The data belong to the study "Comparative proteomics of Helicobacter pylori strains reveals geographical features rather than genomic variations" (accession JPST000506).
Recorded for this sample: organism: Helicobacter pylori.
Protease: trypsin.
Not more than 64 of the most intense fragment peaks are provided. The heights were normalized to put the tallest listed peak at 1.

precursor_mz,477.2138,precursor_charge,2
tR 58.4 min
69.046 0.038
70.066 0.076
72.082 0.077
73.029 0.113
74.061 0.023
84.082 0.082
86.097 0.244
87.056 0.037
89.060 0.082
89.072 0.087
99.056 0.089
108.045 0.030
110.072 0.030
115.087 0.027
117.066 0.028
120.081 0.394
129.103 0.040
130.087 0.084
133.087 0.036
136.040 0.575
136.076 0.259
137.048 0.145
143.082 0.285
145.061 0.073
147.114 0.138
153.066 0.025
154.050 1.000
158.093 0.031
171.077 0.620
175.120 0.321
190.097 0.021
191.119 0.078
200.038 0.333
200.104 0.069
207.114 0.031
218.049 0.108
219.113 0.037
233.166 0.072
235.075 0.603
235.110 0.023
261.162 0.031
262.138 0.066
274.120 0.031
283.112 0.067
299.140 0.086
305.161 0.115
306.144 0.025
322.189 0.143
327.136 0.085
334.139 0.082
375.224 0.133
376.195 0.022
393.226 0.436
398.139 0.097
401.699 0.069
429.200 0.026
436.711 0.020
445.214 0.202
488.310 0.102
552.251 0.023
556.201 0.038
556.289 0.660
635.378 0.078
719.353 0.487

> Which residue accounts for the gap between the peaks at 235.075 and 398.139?
The gap amounts to 163.064; the matching residue is tyrosine (Y) at residue mass 163.063.

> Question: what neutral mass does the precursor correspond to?
The expression (m/z − 1.00728) × 2 evaluates to 952.413 Da.

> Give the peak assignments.
175.120,y1 +R
322.189,y2 +F
393.226,y3 +A
556.289,y4 +Y
719.353,y5 +Y
235.075,b2 +SM[Oxidation]
398.139,b3 +Y
158.093,y1-NH3
305.161,y2-NH3
376.195,y3-NH3
171.077,b2-CH4SO
334.139,b3-CH4SO
445.214,prec-CH4SO++
120.081,Imm-F
136.076,Imm-Y

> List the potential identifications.
- SM[Oxidation]YYAFR (prob. 99%)

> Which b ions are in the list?
b2 and b3.

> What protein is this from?
Large ribosomal subunit protein bL20 (rplT, P56045, Helicobacter pylori), residues 41 to 47.